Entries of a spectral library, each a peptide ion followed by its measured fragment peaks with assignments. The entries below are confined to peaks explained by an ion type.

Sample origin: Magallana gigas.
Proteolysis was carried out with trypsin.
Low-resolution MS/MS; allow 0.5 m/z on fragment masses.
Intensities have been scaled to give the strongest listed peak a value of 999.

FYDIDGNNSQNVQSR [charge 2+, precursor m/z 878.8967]
390.28 742 y3
426.21 481 b3
586.25 212 y5-17
603.29 643 y5
654.29 469 b5
666.42 305 y12^2
724.11 316 y13^2
731.37 238 y6
818.23 995 y7
819.35 514 y7 iso1
869.61 822 parent-18^2
932.43 380 y8
939.42 233 b8
1103.50 899 y10
1104.52 387 y10 iso1
1218.53 999 y11
1219.57 362 y11 iso1
1367.57 448 b12
1368.62 211 b12 iso1
1478.55 258 b13-17
Assignment confidence: secure

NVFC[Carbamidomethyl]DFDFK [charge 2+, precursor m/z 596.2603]
186.10 96 a2
214.18 78 b2
294.24 34 y2
361.25 53 b3
489.74 111 y7^2
503.30 32 b4-18
538.38 31 y4-18
587.39 139 parent-18^2
671.33 47 y5
831.28 180 y6
832.34 57 y6 iso1
898.27 49 b7
978.32 999 y7
979.40 137 y7 iso1
Assignment confidence: secure

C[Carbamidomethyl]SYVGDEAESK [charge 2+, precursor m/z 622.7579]
234.20 74 y2
248.18 80 b2
363.28 49 y3
393.20 155 b3-18
411.23 302 b3
412.23 56 b3 iso1
434.32 52 y4
482.29 131 a4
499.32 48 y9^2
510.18 227 b4
511.21 47 b4 iso1
563.31 95 y5
564.24 47 y5 iso1
614.01 999 parent-18^2
678.36 98 y6
682.28 49 b6
735.35 938 y7
736.34 267 y7 iso1
811.44 44 b7
834.39 421 y8
835.40 163 y8 iso1
997.43 271 y9
998.43 112 y9 iso1
1011.35 43 b9
Assignment confidence: secure

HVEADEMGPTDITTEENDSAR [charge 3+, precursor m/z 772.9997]
562.28 425 y5
591.60 383 b11^2
648.37 678 b12^2
691.25 671 y6
692.27 206 y6 iso1
698.89 999 b13^2
740.54 754 b14-18^2
812.27 355 b7
820.25 599 y7
821.38 201 y7 iso1
869.34 326 b8
878.46 405 b16^2
921.32 862 y8
1022.33 994 y9
1023.32 332 y9 iso1
1182.36 311 b11
Assignment confidence: secure

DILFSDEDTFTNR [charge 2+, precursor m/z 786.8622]
342.26 279 b3
390.27 186 y3
489.38 153 b4
537.30 283 y4
576.18 142 b5
616.35 220 y10^2
638.35 141 y5
672.97 999 y11^2
691.41 80 b6
753.40 287 y6
754.50 82 y6 iso1
777.72 409 parent-18^2
882.45 157 y7
935.40 86 b8
997.39 297 y8
998.43 101 y8 iso1
1036.42 196 b9
1037.42 81 b9 iso1
1084.41 903 y9
1085.43 323 y9 iso1
1165.54 90 b10-18
1183.55 117 b10
1213.53 93 y10-18
1231.50 531 y10
1232.53 190 y10 iso1
1344.63 89 y11
Assignment confidence: secure